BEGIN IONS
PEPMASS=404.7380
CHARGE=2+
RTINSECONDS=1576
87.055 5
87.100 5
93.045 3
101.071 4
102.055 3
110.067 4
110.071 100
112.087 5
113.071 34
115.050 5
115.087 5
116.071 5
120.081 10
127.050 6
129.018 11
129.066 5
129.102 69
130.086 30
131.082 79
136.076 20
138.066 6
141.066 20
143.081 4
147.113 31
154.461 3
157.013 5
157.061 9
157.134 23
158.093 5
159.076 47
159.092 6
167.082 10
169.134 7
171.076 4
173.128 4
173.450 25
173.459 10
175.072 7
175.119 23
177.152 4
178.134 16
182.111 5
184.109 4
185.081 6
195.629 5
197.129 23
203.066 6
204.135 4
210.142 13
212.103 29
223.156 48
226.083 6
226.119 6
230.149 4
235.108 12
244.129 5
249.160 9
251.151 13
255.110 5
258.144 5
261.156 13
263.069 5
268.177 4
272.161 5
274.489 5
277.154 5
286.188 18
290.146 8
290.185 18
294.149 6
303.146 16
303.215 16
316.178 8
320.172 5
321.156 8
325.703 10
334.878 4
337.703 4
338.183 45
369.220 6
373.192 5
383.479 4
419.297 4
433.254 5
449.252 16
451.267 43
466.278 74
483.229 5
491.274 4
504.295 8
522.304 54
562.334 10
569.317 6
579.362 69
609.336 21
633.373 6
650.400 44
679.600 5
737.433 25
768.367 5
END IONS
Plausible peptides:
#1 ASALYRK [50%]
#2 ASAIYRK [50%]
Mass alone cannot separate the I and L versions.
Matched peaks (top candidate): 131.082 (a2); 466.278 (y3); 579.362 (y4); 129.102 (y1-H2O); 159.076 (b2); 650.400 (y5); 147.113 (y1); 130.086 (y1-NH3); 212.103 (b3-H2O); 737.433 (y6); 136.076 (Imm-Y); 141.066 (b2-H2O); 286.188 (y2-NH3); 290.185 (y4²⁺); 303.215 (y2); 449.252 (y3-NH3); 562.334 (y4-NH3); 325.703 (y5²⁺); 504.295 (internal-ALYR); 369.220 (y6²⁺); 633.373 (y5-NH3); 272.161 (internal-SAL); 112.087 (Imm-R-NH3); 433.254 (internal-LYR)

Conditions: Sample source (organism): Fusobacterium nucleatum subsp. nucleatum ATCC 23726. Sample details: strain: ATCC 23726; material: cells; genome: NZ_CP028109.1. Digestion of the proteins employed trypsin. Instrument: Orbitrap Fusion; fragmentation: HCD.